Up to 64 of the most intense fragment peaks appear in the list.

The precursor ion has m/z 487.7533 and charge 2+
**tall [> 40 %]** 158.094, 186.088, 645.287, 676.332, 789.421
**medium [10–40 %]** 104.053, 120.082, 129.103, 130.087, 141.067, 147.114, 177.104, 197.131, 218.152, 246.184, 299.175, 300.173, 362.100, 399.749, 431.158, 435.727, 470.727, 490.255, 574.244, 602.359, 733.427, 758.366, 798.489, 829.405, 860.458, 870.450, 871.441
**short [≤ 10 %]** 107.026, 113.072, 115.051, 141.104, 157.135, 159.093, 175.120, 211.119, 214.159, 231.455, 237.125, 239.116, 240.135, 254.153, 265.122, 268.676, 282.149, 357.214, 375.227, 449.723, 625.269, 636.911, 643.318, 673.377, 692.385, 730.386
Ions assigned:
147.114 y1 +K
246.184 y2 +V
375.227 y3 +E
490.255 y4 +D
676.332 y5 +W
789.421 y6 +L
860.458 y7 +A
186.088 b2 +NA
299.175 b3 +L
129.103 y1-H2O
130.087 y1-NH3
357.214 y3-H2O
282.149 b3-NH3
158.094 a2
300.173 LW internal
431.158 WDE internal
159.093 immonium W
Ranking:
* NALWDEVK: firm, 99%
Modifications: none | Elemental formula: C44H67N11O14 | Precursor error: +5.3 ppm | Explained intensity: 52% | Bond coverage: 7 of 7 | Protein: Nucleoside triphosphate pyrophosphohydrolase (C3Y92_17625, A0A4P6HQH2) | Residues: 254-261 | Precursor neutral mass: 973.492 Da

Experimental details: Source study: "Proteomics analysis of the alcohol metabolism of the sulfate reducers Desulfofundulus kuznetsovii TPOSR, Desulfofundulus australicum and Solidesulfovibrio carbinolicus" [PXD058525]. Experimental condition: material: cells; genotype: wild type; treatment: electron donor: ethanol; dose: 20 mM; medium: sulfate basal medium with cobalt and vitamin B12; time: mid-exponential phase. Peptides were produced with trypsin as the protease. The fragmentation method was HCD, and the measurements were made on Orbitrap Exploris 480.